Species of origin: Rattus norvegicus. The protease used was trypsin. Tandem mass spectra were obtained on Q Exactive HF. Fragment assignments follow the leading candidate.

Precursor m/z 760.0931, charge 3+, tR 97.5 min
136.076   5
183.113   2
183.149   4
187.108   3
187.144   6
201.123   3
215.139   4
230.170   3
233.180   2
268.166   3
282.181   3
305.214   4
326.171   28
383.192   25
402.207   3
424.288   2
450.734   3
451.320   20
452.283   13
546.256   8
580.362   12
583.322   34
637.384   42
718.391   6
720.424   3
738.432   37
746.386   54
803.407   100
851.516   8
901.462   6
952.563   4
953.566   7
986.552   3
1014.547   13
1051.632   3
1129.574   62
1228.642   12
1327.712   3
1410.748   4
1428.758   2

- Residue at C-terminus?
  Lysine (K)

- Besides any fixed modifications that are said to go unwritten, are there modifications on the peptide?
  Yes. What should be reported: a TMTpro tag on the N-terminus and a TMTpro tag on K15.

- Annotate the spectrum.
  y1 451.320
y2 580.362
y3 637.384
y4 738.432
y5 851.516
y6 952.563
y7 1051.632
b1 452.283
b2 583.322
b3 746.386
b4 803.407
y4-H2O 720.424
a1 424.288
a3 718.391
int(VT-H2O) 183.113
int(TL-CO) 187.144
int(VT) 201.123
int(TL) 215.139
int(GPL) 268.166
int(PLD) 326.171
int(GPLD) 383.192
immonium Y 136.076
whole tag 305.214

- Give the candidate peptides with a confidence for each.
  (tmtpro)-FMYGPLDVVTLTGEK(tmtpro) (prob. 0.99)